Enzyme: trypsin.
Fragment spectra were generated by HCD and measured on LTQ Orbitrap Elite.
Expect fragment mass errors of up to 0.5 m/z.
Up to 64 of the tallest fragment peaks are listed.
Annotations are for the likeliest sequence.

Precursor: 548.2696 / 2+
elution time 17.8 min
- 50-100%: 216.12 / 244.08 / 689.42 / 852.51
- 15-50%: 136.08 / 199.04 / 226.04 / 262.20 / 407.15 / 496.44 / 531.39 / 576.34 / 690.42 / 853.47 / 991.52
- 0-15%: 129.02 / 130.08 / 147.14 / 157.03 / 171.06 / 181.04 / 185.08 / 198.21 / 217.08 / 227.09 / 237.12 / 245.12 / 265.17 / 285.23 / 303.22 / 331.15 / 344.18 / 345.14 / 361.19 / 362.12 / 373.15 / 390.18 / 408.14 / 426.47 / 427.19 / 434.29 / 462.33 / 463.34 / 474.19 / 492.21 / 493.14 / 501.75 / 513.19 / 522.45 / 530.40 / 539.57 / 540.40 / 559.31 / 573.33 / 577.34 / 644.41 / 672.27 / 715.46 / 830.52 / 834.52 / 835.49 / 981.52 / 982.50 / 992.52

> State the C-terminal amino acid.
Lysine, written K.

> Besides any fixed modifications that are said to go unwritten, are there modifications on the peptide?
No, none to report.

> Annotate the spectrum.
852.51 -> y7; 689.42 -> y6; 216.12 -> a2; 244.08 -> b2; 853.47 -> y7 isotope; 576.34 -> y5; 226.04 -> b2-H2O; 136.08 -> immonium Y; 407.15 -> b3; 690.42 -> y6 isotope; 262.20 -> y2; 462.33 -> y4; 539.57 -> precursor-H2O²⁺; 577.34 -> y5 isotope; 559.31 -> y5-NH3; 147.14 -> y1; 361.19 -> y3; 981.52 -> y8; 390.18 -> b3-NH3; 408.14 -> b3 isotope; 982.50 -> y8 isotope; 835.49 -> y7-NH3; 344.18 -> y3-NH3; 463.34 -> y4 isotope

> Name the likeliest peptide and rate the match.
NEYLNTVDK (firm)

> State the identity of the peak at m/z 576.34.
The signal at m/z 576.34 corresponds to y5, namely the last 5 residues (NTVDK), charge 1+.

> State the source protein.
Copper amine oxidase domain protein (Ccel_1937, B8I3E2, Ruminiclostridium cellulolyticum), residues 462 to 470.

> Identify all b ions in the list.
b2 and b3.